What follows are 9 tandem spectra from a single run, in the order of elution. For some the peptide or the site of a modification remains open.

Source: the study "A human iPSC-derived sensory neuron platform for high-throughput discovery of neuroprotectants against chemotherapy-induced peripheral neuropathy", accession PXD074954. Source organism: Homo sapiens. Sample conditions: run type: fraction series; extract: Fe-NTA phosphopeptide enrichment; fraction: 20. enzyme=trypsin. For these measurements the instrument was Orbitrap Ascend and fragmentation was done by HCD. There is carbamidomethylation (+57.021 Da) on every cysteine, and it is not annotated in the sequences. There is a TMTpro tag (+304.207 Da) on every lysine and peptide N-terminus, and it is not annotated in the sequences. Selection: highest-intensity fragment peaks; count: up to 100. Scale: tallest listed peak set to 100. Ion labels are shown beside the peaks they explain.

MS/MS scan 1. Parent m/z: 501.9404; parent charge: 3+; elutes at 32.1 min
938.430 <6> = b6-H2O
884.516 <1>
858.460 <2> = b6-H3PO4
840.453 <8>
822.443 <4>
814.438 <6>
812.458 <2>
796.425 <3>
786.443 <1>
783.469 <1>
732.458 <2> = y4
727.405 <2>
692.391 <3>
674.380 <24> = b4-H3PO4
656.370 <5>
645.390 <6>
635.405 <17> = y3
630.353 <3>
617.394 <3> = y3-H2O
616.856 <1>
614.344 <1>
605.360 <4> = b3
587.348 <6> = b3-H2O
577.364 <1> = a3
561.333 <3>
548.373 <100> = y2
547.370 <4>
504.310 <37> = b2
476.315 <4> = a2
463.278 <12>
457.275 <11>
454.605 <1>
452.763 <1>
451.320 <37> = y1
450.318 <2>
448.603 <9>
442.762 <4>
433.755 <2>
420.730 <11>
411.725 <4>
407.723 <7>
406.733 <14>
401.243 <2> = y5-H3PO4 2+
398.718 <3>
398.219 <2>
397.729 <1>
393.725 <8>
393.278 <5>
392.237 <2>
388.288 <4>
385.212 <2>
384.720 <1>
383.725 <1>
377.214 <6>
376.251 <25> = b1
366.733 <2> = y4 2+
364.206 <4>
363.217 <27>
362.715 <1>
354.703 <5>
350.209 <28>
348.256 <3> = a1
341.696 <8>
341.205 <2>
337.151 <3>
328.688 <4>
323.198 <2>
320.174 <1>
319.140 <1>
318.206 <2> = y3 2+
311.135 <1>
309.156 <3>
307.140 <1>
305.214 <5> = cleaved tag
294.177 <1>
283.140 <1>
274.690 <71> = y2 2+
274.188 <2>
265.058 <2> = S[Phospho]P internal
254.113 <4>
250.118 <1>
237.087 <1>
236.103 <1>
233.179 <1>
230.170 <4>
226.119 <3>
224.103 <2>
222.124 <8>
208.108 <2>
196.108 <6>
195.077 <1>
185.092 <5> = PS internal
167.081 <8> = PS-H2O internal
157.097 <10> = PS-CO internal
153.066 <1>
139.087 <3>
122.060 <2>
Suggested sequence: AQTS[Phospho]PSPK - 98%
Explained intensity: 55%
Cleavages seen: 7 of 7
From protein: ATP synthase F(1) complex subunit beta, mitochondrial (ATP5F1B, P06576)
Stretches of unproven order: none

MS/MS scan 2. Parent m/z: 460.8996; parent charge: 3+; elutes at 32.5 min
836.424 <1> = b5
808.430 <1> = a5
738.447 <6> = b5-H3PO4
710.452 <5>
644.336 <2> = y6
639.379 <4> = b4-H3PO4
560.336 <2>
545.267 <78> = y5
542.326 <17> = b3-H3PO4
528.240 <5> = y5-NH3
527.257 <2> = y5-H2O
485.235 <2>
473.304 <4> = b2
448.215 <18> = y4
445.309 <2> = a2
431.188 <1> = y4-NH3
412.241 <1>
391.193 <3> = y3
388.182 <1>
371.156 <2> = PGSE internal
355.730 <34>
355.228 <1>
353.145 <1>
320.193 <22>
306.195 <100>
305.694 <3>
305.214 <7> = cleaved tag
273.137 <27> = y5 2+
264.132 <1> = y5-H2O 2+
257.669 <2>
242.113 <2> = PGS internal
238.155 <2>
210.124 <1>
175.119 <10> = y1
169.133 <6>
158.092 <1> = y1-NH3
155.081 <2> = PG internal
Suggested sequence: PAS[Phospho]PVPGSER - 99%
Explained intensity: 52%
Cleavages seen: 6 of 9
From protein: GAS2-like protein 1 (GAS2L1, Q99501)
Stretches of unproven order: P1-A2, S3-P4, S8-E9

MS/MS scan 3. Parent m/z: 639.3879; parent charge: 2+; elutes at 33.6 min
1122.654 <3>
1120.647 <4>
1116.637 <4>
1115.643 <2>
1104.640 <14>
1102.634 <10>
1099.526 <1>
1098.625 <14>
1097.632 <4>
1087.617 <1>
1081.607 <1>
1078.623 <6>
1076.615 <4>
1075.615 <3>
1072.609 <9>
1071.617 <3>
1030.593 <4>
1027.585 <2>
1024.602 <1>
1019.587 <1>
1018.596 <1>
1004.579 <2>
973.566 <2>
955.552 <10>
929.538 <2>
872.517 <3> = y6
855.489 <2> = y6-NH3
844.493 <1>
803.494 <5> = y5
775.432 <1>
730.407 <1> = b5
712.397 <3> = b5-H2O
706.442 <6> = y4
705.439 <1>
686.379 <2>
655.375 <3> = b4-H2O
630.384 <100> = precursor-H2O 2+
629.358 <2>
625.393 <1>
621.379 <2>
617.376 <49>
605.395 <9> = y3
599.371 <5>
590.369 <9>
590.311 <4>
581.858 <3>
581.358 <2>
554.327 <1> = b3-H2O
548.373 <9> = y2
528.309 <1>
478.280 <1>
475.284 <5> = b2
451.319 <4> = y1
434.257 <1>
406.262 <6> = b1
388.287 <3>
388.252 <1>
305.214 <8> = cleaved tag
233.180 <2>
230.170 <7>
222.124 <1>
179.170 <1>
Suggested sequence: TS[Dehydrated]PTGPK - 90%
Explained intensity: 44%
Cleavages seen: 6 of 6
From protein: Microtubule-associated protein RP/EB family member 3 (MAPRE3, Q9UPY8)
Stretches of unproven order: none

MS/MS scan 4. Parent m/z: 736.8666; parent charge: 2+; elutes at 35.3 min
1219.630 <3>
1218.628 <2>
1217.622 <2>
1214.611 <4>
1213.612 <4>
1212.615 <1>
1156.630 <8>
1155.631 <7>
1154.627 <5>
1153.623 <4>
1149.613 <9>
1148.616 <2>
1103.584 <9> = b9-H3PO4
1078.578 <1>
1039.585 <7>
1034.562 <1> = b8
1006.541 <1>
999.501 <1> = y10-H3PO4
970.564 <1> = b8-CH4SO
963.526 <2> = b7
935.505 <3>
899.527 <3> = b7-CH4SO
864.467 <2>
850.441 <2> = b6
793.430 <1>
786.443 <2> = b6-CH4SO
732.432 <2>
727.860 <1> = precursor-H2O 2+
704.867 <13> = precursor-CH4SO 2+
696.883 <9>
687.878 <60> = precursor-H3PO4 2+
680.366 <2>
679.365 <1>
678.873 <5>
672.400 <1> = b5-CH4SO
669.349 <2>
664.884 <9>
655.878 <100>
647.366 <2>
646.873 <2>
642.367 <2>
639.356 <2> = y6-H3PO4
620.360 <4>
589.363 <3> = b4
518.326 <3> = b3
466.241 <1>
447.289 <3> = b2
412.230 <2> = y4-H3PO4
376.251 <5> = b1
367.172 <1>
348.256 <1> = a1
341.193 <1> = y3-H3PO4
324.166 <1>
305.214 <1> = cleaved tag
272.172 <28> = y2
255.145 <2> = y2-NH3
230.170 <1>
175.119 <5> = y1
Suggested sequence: AAAAM[Oxidation]NLAS[Phospho]PR - 99%
Explained intensity: 42%
Cleavages seen: 9 of 10
From protein: Serine/arginine repetitive matrix protein 2 (SRRM2, Q9UQ35)
Stretches of unproven order: M5-N6

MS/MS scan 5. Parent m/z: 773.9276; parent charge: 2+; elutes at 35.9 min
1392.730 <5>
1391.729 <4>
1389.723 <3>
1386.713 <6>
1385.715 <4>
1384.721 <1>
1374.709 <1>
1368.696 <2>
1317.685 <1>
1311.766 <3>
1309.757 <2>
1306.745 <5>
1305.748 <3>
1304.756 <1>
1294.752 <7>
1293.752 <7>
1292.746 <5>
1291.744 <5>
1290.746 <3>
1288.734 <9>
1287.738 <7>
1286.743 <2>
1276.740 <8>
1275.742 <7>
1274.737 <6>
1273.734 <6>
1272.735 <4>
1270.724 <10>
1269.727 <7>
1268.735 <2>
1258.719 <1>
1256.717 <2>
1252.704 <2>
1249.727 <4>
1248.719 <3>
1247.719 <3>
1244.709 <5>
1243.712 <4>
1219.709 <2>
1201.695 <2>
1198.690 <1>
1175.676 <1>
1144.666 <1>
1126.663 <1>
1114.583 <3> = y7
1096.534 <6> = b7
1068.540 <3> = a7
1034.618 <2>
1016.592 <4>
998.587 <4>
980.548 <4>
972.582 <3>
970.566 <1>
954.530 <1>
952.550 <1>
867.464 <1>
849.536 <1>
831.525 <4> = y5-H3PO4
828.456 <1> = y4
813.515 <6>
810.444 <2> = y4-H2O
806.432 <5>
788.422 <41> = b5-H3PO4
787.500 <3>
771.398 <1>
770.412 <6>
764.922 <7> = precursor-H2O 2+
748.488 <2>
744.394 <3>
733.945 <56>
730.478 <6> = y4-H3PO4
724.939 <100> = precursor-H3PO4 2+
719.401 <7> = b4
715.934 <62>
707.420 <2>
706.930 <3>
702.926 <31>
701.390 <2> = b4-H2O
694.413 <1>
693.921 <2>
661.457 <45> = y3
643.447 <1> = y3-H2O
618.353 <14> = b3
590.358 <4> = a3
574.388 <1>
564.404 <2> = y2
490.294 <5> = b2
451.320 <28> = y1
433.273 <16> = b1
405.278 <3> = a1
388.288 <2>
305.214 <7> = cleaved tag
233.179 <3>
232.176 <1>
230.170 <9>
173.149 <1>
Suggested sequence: QGQTS[Phospho]PIK - 99%
Explained intensity: 44%
Cleavages seen: 7 of 7
From protein: Protein TANC2 (TANC2, Q9HCD6)
Stretches of unproven order: none

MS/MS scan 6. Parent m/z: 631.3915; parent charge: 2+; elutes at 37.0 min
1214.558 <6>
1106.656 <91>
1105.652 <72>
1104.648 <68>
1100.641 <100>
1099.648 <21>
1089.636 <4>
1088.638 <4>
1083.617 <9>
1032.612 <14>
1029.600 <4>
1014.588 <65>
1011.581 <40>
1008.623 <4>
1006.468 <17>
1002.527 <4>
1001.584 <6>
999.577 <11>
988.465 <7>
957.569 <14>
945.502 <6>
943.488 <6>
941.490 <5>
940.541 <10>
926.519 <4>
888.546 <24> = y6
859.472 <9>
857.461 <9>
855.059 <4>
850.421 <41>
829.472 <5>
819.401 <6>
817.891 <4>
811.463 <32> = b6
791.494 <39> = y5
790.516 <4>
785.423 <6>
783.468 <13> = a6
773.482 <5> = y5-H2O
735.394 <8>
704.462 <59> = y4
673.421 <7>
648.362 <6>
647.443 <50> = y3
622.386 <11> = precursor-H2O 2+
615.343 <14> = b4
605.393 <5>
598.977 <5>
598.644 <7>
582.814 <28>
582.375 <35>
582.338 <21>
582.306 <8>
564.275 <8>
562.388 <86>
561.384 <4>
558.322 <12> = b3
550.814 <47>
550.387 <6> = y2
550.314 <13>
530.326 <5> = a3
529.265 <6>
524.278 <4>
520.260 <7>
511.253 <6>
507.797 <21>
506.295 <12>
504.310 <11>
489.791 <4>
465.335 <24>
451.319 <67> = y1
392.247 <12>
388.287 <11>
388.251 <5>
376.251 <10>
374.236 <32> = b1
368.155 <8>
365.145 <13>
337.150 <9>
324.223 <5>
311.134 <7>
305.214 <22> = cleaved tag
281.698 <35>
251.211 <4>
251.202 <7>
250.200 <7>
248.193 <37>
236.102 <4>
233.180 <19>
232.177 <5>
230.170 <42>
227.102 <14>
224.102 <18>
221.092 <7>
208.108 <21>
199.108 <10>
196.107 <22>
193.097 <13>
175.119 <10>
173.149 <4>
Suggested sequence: S[Dehydrated]PSGPVK - 85% / none of these - 15%
Explained intensity: 22%
Cleavages seen: 6 of 6
From protein: Ashwin (C2orf49, Q9BVC5)
Stretches of unproven order: none

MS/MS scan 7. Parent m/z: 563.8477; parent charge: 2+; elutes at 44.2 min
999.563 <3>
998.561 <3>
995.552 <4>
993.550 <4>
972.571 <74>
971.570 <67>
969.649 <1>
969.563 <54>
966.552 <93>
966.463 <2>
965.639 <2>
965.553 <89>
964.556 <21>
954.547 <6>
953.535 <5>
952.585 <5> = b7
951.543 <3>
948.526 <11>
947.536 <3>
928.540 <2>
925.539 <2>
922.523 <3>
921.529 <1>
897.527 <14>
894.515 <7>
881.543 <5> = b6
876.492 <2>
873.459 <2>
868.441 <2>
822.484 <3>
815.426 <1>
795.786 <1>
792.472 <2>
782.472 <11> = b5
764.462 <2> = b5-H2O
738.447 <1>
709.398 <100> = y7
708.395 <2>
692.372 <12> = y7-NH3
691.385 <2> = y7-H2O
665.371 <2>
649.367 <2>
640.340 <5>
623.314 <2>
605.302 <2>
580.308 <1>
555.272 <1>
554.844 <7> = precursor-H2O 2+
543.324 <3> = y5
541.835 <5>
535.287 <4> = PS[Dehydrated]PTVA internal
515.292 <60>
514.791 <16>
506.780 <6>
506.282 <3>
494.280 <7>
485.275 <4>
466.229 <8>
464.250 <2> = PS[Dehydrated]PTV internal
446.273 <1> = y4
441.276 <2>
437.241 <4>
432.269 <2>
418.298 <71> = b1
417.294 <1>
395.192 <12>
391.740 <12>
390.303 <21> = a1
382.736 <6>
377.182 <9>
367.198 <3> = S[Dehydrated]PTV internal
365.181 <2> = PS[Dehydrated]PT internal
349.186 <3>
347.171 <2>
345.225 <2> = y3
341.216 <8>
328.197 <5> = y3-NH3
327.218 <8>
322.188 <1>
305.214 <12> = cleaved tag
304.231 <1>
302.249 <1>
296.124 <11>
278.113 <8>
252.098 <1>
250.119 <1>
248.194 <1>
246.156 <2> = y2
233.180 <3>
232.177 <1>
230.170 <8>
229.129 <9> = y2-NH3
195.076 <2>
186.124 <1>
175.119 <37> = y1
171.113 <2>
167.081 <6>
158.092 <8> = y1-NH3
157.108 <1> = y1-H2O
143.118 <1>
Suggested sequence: LPS[Dehydrated]PTVAR - 90%
Explained intensity: 31%
Cleavages seen: 6 of 7
From protein: Supervillin (SVIL, O95425)
Stretches of unproven order: P2-S3

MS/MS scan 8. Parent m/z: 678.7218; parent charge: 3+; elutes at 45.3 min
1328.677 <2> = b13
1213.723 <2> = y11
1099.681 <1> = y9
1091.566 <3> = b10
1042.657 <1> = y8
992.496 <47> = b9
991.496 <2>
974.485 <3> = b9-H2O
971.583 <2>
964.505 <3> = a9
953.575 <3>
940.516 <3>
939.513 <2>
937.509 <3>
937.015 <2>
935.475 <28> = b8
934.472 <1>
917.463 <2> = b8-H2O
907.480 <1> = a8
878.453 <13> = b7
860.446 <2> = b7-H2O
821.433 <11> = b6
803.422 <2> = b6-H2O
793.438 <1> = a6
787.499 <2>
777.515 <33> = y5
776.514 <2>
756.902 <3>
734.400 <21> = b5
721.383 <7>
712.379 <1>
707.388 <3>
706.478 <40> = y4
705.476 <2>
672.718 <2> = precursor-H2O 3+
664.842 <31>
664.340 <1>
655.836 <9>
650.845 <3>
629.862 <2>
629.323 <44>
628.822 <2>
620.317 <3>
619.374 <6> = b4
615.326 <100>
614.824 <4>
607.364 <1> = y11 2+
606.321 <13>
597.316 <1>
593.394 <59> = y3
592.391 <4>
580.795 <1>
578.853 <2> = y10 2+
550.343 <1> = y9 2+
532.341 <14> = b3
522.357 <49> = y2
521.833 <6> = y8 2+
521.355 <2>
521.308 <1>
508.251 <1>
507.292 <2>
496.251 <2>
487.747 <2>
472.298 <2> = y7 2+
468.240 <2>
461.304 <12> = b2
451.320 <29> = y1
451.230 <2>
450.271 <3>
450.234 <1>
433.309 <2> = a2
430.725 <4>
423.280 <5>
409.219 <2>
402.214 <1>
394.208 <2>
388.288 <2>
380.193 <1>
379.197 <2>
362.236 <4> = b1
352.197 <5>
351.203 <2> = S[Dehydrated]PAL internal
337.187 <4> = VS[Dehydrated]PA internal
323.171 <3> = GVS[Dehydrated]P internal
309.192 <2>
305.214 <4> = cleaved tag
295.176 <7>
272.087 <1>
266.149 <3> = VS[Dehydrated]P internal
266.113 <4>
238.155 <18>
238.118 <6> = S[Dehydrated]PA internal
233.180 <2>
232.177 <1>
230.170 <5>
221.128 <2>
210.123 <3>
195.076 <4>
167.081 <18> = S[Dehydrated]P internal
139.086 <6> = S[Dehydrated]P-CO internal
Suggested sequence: GVASDSGGGVS[Dehydrated]PALAAK - 90%
Explained intensity: 57%
Cleavages seen: 15 of 16
From protein: Formin-2 (FMN2, Q9NZ56)
Stretches of unproven order: S11-P12

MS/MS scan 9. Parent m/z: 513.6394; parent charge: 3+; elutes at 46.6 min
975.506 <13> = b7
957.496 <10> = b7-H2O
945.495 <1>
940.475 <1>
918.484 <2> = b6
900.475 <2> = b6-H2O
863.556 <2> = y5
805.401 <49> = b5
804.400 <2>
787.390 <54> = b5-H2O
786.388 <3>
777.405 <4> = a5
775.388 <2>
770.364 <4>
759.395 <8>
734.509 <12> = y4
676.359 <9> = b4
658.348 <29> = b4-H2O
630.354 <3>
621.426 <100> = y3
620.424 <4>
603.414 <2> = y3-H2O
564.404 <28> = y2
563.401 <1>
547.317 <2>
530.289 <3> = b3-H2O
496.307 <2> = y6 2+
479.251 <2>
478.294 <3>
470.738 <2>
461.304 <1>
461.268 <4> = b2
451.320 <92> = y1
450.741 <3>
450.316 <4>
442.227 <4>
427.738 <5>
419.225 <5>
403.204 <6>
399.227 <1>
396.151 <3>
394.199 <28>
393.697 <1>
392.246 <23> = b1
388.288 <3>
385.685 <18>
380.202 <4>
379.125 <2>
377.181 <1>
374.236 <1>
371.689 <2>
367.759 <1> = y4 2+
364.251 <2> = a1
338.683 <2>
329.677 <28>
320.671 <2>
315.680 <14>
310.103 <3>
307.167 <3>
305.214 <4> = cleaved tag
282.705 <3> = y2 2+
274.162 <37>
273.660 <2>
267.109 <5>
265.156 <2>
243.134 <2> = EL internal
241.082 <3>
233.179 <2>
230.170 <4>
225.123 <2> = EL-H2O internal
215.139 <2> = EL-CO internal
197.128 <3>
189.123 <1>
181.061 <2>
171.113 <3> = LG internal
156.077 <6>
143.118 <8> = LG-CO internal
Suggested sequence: SS[Dehydrated]SQELGLK - 45% / SSS[Dehydrated]QELGLK - 40% / none of these - 15%
Same sequence; the site is what is uncertain.
From protein: SPARC-like protein 1 (SPARCL1, Q14515)